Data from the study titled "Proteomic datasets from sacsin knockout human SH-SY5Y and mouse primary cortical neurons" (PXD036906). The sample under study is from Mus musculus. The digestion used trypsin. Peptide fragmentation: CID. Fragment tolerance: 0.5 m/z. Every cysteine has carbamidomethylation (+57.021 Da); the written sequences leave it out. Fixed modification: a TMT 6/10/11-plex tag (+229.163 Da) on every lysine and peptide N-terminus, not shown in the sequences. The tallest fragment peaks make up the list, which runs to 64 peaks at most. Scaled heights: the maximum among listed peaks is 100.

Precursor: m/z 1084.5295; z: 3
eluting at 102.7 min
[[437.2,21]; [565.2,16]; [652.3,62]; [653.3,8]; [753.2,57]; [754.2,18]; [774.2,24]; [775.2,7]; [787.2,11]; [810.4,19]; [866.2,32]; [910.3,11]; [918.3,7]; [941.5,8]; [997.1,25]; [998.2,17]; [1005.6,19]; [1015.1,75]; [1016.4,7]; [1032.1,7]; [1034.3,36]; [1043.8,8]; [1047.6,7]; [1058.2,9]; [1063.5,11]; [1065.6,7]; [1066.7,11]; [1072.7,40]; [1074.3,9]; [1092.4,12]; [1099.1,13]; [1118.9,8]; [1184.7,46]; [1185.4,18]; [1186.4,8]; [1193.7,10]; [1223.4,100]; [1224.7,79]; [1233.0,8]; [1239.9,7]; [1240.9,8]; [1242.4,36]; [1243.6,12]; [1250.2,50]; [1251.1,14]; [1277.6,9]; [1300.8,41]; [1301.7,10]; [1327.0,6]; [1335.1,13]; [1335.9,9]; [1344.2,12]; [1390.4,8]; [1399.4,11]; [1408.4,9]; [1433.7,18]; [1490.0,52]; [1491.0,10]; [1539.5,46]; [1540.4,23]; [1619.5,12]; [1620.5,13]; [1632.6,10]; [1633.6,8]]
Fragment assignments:
m/z 437.2: y3
m/z 565.2: y4
m/z 652.3: y5
m/z 753.2: y6
m/z 866.2: y7
m/z 1185.4: y10
m/z 1242.4: y11
m/z 1632.6: y14
m/z 910.3: y15++
m/z 1015.1: y17++
m/z 1239.9: y22++
m/z 774.2: b5
m/z 918.3: b7
m/z 1092.4: b9
m/z 1223.4: b10
m/z 1433.7: b12
m/z 1619.5: b13
m/z 810.4: b13++
m/z 941.5: b15++
m/z 1005.6: b16++
m/z 1034.3: b17++
m/z 1193.7: b20++
m/z 1250.2: b21++
m/z 1300.8: b22++
m/z 1344.2: b23++
m/z 1408.4: b24++
m/z 1490.0: b25++
m/z 1539.5: b26++
m/z 1074.3: b9-H2O
m/z 1118.9: b19-H2O++
m/z 1184.7: b20-H2O++
m/z 1240.9: b21-H2O++
m/z 1335.1: b23-H2O++
m/z 653.3: y5 isotope
m/z 754.2: y6 isotope
m/z 775.2: b5 isotope
m/z 1186.4: y10 isotope
m/z 1620.5: b13 isotope
m/z 1633.6: y14 isotope
Call: PYQGVGSSSMPLWDFQGSTMLTSQYVR, 0.98
Chemical formula: C142[13C]4H220N35[15N]O44S2
Error: +1.1 ppm
Intensity explained: 72%
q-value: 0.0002
Precursor neutral mass: 3250.567 Da
Order not fixed by the main ion series: P1-V5, G6-S7, P11-L12, D14-F15, S18-M20